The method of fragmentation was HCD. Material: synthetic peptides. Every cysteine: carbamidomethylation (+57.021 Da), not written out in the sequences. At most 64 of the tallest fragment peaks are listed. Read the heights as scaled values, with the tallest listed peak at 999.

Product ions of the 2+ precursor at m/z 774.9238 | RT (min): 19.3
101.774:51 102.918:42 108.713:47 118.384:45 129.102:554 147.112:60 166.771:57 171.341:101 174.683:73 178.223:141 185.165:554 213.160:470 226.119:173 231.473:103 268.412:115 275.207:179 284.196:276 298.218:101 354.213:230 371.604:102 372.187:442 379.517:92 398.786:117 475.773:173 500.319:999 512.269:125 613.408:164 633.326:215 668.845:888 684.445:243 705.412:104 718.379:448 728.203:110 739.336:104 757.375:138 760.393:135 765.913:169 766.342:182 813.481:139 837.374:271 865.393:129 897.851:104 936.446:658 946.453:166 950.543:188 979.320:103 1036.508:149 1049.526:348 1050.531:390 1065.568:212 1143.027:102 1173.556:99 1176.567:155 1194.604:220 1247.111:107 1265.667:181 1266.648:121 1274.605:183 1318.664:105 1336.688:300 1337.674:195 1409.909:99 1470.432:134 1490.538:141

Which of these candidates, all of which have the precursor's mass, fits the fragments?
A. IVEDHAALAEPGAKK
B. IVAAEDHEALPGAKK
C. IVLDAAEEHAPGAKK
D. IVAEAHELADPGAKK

B, IVAAEDHEALPGAKK. b and y ions matched: 9 for A, 20 for B, 8 for C and 12 for D.

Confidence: 99%
Ion assignments:
147.112	y1
275.207	y2
500.319	y5
613.408	y6
684.445	y7
813.481	y8
950.543	y9
475.773	y9^2
1065.568	y10
1194.604	y11
1265.667	y12
633.326	y12^2
1336.688	y13
668.845	y13^2
718.379	y14^2
213.160	b2
284.196	b3
865.393	b8
936.446	b9
1049.526	b10
129.102	y1-H2O
1318.664	y13-H2O
185.165	a2
765.913	p-H2O^2
226.119	internal PGA
354.213	internal PGAK
1050.531	b10 13C